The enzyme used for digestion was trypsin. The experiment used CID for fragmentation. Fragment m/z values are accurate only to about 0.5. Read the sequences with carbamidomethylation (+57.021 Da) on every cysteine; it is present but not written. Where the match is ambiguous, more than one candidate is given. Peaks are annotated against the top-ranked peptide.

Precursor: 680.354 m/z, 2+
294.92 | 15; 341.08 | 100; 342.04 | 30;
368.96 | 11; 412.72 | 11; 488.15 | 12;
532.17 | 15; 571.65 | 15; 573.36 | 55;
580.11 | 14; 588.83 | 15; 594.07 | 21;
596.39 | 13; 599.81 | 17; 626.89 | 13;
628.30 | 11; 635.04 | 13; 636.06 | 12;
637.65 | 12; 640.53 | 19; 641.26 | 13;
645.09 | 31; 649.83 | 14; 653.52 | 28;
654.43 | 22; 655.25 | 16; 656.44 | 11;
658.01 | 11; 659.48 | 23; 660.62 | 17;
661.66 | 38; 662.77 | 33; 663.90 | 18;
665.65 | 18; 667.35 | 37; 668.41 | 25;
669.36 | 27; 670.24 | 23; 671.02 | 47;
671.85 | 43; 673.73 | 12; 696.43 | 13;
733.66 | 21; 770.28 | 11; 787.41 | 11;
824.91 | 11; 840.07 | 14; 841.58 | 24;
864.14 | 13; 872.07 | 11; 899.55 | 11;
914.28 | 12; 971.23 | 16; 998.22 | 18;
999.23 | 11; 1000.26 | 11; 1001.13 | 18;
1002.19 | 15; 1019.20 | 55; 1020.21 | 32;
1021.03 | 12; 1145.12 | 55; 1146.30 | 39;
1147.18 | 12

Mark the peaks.
341.08	y3
488.15	y4
573.36	y9++
635.04	y5
671.02	precursor-H2O++
872.07	b7
998.22	y8
999.23	y8 iso1
1019.20	b8
1020.21	b8 iso1
1145.12	y9
1146.30	y9 iso1

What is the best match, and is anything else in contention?
TLFSFEFFPPK [confident, 99%]

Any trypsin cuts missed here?
No site was missed.